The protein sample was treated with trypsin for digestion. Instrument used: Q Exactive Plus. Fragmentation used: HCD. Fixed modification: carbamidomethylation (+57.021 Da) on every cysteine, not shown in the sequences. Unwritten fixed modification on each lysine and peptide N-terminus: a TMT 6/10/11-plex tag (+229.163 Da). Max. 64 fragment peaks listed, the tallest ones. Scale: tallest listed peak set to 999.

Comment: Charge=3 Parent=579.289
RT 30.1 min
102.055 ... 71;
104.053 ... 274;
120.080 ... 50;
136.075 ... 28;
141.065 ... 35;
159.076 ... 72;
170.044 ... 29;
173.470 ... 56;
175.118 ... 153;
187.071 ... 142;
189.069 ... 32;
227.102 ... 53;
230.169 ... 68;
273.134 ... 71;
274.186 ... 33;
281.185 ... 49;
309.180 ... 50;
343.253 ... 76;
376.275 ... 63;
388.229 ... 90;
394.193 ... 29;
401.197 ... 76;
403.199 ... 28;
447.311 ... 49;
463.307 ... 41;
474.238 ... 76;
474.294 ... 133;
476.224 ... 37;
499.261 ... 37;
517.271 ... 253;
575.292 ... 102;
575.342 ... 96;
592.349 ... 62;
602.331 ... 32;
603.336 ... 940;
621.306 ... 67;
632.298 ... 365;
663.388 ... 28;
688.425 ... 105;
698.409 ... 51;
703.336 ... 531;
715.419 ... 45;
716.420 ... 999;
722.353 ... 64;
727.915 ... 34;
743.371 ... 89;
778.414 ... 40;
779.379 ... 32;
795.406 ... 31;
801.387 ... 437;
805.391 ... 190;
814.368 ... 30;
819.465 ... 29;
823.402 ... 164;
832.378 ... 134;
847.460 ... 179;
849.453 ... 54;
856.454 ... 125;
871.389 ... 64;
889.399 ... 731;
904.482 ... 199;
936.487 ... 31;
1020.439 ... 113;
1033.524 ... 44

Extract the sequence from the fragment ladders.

Given a precursor m/z of 579.289 and a charge of 3+, the neutral mass equals 1734.845 Da.

The y series is read from the C-terminus and starts from water plus a proton (19.018):
y1 175.118: +156.100 = R
y2 274.186: +99.068 = V
y3 388.229: +114.043 = N
y4 517.271: +129.042 = E
y5 632.298: +115.027 = D
y6 703.336: +71.038 = A
y7 832.378: +129.042 = E
y8 889.399: +57.021 = G
y9 1020.439: +131.040 = M
Final y -> MH+: 715.41 = unidentified residues

Series: b; read from: N-terminus; start: a proton (1.007):
b1 343.253: +342.246 = L/I with the terminal +229.16
b2 474.294: +131.041 = M
b3 603.336: +129.042 = E
b4 716.420: +113.084 = L/I
b5 847.460: +131.040 = M
b6 904.482: +57.022 = G
b7 1033.524: +129.042 = E

Match: IMELMGEADENVR, calculated mass 1734.848 Da. These steps cannot tell L from I.

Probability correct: 99%
Peak labels: 102.055 imm(E) | 104.053 imm(M) | 159.076 internal GE-28 | 175.118 y1 | 187.071 internal GE | 189.069 internal MG | 230.169 intact tag | 274.186 y2 | 343.253 b1 | 388.229 y3 | 474.294 b2 | 499.261 y4-18 | 517.271 y4 | 575.342 a3 | 603.336 b3 | 632.298 y5 | 688.425 a4 | 698.409 b4-18 | 703.336 y6 | 716.420 b4 | 814.368 y7-18 | 819.465 a5 | 832.378 y7 | 847.460 b5 | 871.389 y8-18 | 889.399 y8 | 904.482 b6 | 1020.439 y9 | 1033.524 b7
Another precursor seems to contribute: DEFTTLPEVWDR, 3+, precursor 579.63. Ions: 474.238 b2 | 476.224 y3 | 575.292 y4 | 621.306 b3 | 722.353 b4 | 801.387 y6 | 823.402 b5 | 936.487 b6